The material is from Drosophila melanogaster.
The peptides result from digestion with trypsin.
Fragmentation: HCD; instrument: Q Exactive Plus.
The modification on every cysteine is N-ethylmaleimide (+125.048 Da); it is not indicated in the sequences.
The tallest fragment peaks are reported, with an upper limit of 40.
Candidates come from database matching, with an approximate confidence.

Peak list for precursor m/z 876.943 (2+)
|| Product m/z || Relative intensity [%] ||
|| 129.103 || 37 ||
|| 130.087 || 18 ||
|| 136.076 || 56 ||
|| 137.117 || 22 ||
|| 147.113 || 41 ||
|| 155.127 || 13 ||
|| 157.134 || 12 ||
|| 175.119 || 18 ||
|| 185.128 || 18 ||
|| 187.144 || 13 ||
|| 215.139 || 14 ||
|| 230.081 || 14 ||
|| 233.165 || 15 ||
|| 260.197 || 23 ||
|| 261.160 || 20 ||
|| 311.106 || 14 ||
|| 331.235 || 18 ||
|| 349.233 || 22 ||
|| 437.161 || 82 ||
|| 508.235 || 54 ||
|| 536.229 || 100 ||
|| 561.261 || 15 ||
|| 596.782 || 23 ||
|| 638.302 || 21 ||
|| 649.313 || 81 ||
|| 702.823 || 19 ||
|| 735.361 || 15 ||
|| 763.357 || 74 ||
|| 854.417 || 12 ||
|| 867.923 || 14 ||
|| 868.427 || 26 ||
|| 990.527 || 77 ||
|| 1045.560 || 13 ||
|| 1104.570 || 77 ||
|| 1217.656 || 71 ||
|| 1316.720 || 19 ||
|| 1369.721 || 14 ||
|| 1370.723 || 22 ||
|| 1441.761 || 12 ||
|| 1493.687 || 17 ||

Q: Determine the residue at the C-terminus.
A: K, that is, lysine.

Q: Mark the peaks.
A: {"y1 +K": 147.11, "y2 +I": 260.20, "y3 +A": 331.24, "y9": 990.53, "y10 +N": 1104.57, "y11 +I": 1217.66, "y12 +V": 1316.72, "b3 +CAH": 437.16, "b4 +V": 536.23, "b5 +I": 649.31, "b6 +N": 763.36, "b9^2 +PFN": 561.26, "b10^2 +A": 596.78, "b13 +TEA": 1493.69, "y1-H2O": 129.10, "y1-NH3": 130.09, "b11-H2O^2": 638.30, "b12-H2O^2": 702.82, "a4": 508.24, "a6": 735.36, "p-NH3^2": 868.43, "internal AI-CO": 157.13, "internal AI": 185.13}

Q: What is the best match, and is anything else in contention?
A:
1) CAHVINPFNATEAIK | 99%

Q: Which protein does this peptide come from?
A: E3 ubiquitin-protein ligase ariadne-1 (ari-1, Q94981), residues 108 to 122.

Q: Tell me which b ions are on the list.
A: b3, b4, b5, b6, b9, b10 and b13.

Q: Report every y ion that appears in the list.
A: y1, y2, y3, y9, y10, y11 and y12.